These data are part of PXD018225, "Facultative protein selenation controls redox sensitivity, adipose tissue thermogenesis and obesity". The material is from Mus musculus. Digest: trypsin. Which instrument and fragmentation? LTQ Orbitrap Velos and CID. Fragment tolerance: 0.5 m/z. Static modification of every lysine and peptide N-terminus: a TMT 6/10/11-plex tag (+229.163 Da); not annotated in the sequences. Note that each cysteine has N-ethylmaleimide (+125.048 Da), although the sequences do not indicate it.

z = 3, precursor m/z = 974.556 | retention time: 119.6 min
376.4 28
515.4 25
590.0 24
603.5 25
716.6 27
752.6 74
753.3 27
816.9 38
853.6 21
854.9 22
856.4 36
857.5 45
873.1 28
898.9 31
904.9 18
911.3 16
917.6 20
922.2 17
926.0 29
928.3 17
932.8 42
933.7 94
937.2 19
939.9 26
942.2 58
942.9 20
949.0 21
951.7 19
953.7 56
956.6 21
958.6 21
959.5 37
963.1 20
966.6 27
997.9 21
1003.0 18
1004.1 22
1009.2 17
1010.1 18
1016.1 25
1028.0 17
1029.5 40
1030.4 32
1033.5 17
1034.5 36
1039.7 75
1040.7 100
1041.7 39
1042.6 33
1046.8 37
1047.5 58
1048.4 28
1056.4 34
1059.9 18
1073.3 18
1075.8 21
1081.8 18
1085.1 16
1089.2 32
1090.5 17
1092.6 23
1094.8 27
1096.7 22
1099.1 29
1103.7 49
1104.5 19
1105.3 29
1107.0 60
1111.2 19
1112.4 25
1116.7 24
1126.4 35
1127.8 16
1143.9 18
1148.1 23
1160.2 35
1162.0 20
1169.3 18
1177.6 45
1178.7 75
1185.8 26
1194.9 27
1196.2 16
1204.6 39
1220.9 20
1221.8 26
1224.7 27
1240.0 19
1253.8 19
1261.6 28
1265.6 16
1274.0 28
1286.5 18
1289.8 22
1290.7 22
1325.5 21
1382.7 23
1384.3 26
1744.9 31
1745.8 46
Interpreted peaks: 376.4 [y1], 603.5 [y3], 716.6 [y4], 1039.7 [y7], 1126.4 [y8], 1289.8 [y9], 1744.9 [y13], 873.1 [y13^2+], 1033.5 [y16^2+], 1148.1 [y18^2+], 1204.6 [y19^2+], 1261.6 [y20^2+], 1290.7 [y21^2+], 515.4 [b3], 856.4 [b6], 1040.7 [b8], 1177.6 [b9], 752.6 [b12^2+], 816.9 [b13^2+], 898.9 [b14^2+], 942.2 [b15^2+], 1047.5 [b17^2+], 1103.7 [b18^2+], 1160.2 [b19^2+], 1274.0 [b21^2+], 1041.7 [b8 isotope]
Top candidate: LGDIVEIAHPNDEYSPLLLQVK
Est. probability: 99%
Mods: only the fixed ones | Elemental formula: C128[13C]8H219N29[15N]2O39 | Theoretical neutral mass: 2920.6316 Da | Matched intensity: 34% | Backbone bonds with an ion: 15 of 21 | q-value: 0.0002 | Protein: GATOR1 complex protein DEPDC5 (Depdc5, P61460) | Location: 35-56 | Residues the ladder does not order: V5-E6, I7-A8, P10-D12, P16-L17, Q20-V21